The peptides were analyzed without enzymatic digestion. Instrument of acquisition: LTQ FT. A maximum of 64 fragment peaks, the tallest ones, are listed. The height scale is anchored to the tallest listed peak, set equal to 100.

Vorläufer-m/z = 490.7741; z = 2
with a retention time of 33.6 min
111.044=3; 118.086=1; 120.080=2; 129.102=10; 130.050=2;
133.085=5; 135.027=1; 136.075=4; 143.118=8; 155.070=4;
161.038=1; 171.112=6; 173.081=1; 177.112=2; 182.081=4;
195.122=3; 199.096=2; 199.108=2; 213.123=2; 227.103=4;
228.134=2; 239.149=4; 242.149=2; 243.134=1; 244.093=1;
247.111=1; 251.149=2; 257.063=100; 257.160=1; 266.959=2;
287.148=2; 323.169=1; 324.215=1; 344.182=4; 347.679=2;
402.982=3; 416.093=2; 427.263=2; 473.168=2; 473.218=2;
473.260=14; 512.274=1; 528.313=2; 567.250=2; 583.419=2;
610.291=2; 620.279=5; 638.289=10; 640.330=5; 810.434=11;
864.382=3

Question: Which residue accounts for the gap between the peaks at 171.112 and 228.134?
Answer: Observed difference: 57.022. Matching residue: glycine (G). Residue mass: 57.021.

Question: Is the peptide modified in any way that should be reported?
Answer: Modifications to report: none.

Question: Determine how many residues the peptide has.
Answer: Length: 9 residues.

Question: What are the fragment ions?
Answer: 182.081 -> y1 +Y | 512.274 -> y4 +KTT | 640.330 -> y5 +Q | 810.434 -> y7 +GI | 171.112 -> b2 +VA | 228.134 -> b3 +G | 143.118 -> a2 | 136.075 -> immonium Y

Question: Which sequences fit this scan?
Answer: VAGIQKTTY
Chance of being right: 98%
Other candidates: -

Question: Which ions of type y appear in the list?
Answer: y1, y4, y5 and y7.

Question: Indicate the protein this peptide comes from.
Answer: Endosome/lysosome-associated apoptosis and autophagy regulator 1 (ELAPOR1, Q6UXG2), residues 872 to 880.